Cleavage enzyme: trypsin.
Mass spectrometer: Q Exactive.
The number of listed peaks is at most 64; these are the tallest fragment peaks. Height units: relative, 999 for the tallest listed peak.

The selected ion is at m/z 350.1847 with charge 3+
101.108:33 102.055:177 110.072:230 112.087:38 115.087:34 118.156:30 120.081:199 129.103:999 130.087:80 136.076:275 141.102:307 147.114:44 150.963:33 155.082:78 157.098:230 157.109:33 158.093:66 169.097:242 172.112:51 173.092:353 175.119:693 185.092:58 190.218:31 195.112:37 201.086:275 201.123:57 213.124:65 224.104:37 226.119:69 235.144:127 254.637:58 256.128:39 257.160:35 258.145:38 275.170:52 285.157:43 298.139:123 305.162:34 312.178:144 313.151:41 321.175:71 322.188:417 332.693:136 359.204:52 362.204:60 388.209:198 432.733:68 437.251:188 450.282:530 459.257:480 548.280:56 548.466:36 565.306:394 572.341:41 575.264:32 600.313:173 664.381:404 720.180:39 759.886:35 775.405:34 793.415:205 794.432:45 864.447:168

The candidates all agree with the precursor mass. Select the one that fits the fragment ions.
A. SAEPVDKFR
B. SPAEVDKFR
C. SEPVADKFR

B, which is SPAEVDKFR.

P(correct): 0.99
Assignments:
m/z 175.119: y1
m/z 322.188: y2
m/z 450.282: y3
m/z 565.306: y4
m/z 664.381: y5
m/z 332.693: y5++
m/z 793.415: y6
m/z 864.447: y7
m/z 432.733: y7++
m/z 321.175: y8+++
m/z 185.092: b2
m/z 256.128: b3
m/z 157.109: y1-H2O
m/z 158.093: y1-NH3
m/z 305.162: y2-NH3
m/z 548.280: y4-NH3
m/z 775.405: y6-H2O
m/z 388.209: y6-H2O++
m/z 157.098: a2
m/z 141.102: int(PA-CO)
m/z 169.097: int(PA)
m/z 173.092: int(AE-CO)
m/z 201.086: int(AE)
m/z 298.139: int(PAE)
m/z 101.108: immonium K
m/z 102.055: immonium E
m/z 112.087: immonium R-NH3
m/z 120.081: immonium F